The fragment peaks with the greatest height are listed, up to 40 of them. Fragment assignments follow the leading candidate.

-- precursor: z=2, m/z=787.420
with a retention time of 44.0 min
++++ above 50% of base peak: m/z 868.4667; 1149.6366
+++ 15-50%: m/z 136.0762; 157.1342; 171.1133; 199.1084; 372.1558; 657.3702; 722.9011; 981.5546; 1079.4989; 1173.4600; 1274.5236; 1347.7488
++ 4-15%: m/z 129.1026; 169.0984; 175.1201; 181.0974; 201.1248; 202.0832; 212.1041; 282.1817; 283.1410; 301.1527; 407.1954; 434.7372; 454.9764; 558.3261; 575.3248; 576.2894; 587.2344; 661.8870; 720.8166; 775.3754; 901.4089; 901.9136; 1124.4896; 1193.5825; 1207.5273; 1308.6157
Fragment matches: internal PA (169.0984), y1 (175.1201), a2 (199.1084), internal LS (201.1248), internal PN (212.1041), internal PAL (282.1817), internal PGQ (283.1410), b4-H2O (407.1954), y8++ (434.7372), y11++ (575.3248), y6 (657.3702), y14++ (722.9011), y8 (868.4667), y9 (981.5546), y11 (1149.6366), y13 (1347.7488)
Proposed peptides:
- EPPTPALPNPGQLSR, probability 90%
Mods: none; Calculated mass: 1572.8260 Da; Taxon: Homo sapiens; Precursor neutral mass: 1572.825 Da; Order taken from the database: P3-T4, P5-A6, P8-N9, P10-S14

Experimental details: The sample analysed here came from Homo sapiens. Tandem mass spectra were obtained by HCD.